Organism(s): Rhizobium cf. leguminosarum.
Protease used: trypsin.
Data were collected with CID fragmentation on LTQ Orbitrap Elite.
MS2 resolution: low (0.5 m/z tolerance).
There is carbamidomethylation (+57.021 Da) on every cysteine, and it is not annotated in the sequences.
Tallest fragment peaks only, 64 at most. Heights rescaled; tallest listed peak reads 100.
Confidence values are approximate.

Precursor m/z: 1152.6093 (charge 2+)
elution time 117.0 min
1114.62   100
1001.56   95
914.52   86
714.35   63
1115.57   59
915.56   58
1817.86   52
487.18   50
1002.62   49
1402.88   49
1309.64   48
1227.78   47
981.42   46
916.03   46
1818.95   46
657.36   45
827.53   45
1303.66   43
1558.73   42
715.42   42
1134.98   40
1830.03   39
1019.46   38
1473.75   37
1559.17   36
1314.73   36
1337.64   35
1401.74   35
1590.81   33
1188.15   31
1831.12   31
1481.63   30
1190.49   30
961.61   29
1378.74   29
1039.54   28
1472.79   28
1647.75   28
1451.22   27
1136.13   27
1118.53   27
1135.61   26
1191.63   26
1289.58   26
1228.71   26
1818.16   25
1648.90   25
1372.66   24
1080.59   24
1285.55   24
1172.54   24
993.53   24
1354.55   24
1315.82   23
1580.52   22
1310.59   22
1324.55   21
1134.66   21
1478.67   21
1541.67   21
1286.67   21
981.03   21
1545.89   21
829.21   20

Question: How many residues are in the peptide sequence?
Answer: The peptide is 23 residues long.

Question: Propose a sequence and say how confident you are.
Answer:
1. IVMMPMEASSILSSLGGIGAIAR - 99%

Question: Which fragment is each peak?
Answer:
- 1114.62: y12
- 1001.56: y11
- 914.52: y10
- 714.35: y8
- 1115.57: y12+i
- 915.56: y10+i
- 1817.86: b18
- 487.18: y5
- 1002.62: y11+i
- 1227.78: y13
- 657.36: y7
- 827.53: y9
- 1303.66: b12
- 1830.03: y19
- 1314.73: y14
- 1401.74: y15
- 1590.81: b15
- 1831.12: y19+i
- 1190.49: b11
- 1472.79: y16
- 1647.75: b16
- 1191.63: b11+i
- 1228.71: y13+i
- 1648.90: b16+i
- 1372.66: b13-H2O
- 1285.55: b12-H2O
- 1172.54: b11-H2O
- 1315.82: y14+i
- 1286.67: b12-H2O+i
- 981.03: y20^2

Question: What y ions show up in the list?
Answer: y5, y7, y8, y9, y10, y11, y12, y13, y14, y15, y16, y19 and y20.